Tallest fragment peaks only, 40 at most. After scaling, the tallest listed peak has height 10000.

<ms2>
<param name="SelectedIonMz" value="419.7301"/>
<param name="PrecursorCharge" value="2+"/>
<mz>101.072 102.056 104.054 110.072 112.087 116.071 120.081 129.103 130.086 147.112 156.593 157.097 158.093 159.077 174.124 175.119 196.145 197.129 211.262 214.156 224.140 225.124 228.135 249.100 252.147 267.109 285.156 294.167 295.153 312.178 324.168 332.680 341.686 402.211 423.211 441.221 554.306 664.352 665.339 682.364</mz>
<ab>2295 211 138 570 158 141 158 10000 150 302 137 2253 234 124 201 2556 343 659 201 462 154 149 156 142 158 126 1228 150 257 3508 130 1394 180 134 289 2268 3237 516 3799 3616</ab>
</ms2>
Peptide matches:
- GVQIEHR (prob. 0.55)
- GVQLEHR (prob. 0.45)
The sequence fits with Ile and with Leu.
Assignments (best match):
m/z 175.119: y1
m/z 312.178: y2
m/z 441.221: y3
m/z 554.306: y4
m/z 682.364: y5
m/z 341.686: y5++
m/z 157.097: b2
m/z 285.156: b3
m/z 158.093: y1-NH3
m/z 294.167: y2-H2O
m/z 295.153: y2-NH3
m/z 423.211: y3-H2O
m/z 665.339: y5-NH3
m/z 129.103: a2
m/z 228.135: internal VQ
m/z 249.100: internal EH-H2O
m/z 267.109: internal EH
m/z 101.072: immonium Q
m/z 102.056: immonium E
m/z 110.072: immonium H
m/z 112.087: immonium R-NH3

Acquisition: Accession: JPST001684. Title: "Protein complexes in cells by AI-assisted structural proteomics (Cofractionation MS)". The analysed material came from Bacillus subtilis subsp. subtilis str. 168. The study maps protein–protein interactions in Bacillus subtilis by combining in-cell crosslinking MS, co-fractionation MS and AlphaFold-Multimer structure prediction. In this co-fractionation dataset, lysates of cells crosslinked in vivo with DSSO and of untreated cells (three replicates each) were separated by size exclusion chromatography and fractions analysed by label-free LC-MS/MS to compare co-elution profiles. Experimental condition: strain: 168. Digest: trypsin. The mass spectrometer was Q Exactive.